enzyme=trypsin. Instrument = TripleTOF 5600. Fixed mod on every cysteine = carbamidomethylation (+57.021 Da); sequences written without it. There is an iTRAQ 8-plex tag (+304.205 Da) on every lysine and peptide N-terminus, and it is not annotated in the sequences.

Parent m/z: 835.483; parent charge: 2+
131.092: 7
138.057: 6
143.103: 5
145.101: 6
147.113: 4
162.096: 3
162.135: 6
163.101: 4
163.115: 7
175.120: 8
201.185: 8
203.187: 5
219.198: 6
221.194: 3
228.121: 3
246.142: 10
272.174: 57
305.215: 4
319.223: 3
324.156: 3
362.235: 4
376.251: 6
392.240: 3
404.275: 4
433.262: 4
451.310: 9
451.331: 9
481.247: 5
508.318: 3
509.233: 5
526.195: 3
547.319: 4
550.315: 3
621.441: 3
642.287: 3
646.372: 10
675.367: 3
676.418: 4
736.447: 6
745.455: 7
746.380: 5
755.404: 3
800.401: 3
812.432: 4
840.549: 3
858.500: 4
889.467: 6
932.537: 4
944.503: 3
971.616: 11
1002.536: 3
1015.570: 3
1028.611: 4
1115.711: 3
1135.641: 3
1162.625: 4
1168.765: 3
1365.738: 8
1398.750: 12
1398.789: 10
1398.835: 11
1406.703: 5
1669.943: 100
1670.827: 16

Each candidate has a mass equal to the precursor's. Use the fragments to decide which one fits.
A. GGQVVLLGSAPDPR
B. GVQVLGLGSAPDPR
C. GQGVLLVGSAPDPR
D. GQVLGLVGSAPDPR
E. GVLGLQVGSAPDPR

A. Matches (b and y ions) = 9 for A, 6 for B, 7 for C, 5 for D and 5 for E.

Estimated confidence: almost certain
Fragment annotation: 175.120 (y1), 272.174 (y2), 305.215 (intact tag), 362.235 (b1), 547.319 (b3), 646.372 (b4), 745.455 (b5), 812.432 (y8), 971.616 (b7), 1398.789 (b12)